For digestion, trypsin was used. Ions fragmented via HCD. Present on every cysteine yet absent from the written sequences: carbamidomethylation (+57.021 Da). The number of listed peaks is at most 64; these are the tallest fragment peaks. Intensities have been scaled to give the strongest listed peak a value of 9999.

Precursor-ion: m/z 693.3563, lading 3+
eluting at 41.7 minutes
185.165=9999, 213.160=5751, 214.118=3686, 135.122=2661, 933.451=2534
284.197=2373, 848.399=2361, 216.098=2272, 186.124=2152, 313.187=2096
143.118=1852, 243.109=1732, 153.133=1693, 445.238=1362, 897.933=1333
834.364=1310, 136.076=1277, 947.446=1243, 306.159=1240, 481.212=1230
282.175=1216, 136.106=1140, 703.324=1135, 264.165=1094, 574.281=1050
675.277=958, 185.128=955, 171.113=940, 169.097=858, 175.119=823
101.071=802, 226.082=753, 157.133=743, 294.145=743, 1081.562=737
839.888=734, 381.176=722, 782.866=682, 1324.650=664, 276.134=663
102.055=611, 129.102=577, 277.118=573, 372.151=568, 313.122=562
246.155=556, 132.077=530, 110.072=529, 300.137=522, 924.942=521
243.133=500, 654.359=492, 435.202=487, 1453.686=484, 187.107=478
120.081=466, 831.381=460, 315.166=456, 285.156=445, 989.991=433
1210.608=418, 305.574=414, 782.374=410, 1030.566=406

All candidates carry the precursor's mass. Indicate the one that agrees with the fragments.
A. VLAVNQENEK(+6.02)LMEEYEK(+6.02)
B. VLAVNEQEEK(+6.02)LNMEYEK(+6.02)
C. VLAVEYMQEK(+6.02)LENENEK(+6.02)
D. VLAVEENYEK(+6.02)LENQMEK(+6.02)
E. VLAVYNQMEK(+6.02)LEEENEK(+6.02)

VLAVNQENEK(+6.02)LMEEYEK(+6.02), choice A. Tally of matched b and y ions: 17 for A, 11 for B, 8 for C, 8 for D and 8 for E.

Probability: 99%
Explained peaks:
m/z 101.071: Q immonium
m/z 102.055: E immonium
m/z 135.122: y_1-H2O
m/z 136.076: Y immonium
m/z 136.106: y_1-NH3
m/z 143.118: int AV-CO
m/z 153.133: y_1
m/z 157.133: int LA-CO
m/z 171.113: int AV
m/z 185.128: int LA
m/z 185.165: a_2
m/z 213.160: b_2
m/z 214.118: y_3-H2O^2+
m/z 243.109: int NQ
m/z 264.165: y_2-H2O
m/z 282.175: y_2
m/z 284.197: b_3
m/z 285.156: int AVN
m/z 372.151: int NQE
m/z 445.238: y_3
m/z 574.281: y_4
m/z 703.324: y_5
m/z 782.374: y_12-H2O^2+
m/z 782.866: y_12-NH3^2+
m/z 834.364: y_6
m/z 839.888: y_13-NH3^2+
m/z 848.399: y_13^2+
m/z 897.933: y_14^2+
m/z 924.942: y_15-NH3^2+
m/z 933.451: y_15^2+
m/z 947.446: y_7
m/z 989.991: y_16^2+
m/z 1081.562: y_8
m/z 1210.608: y_9
m/z 1324.650: y_10
m/z 1453.686: y_11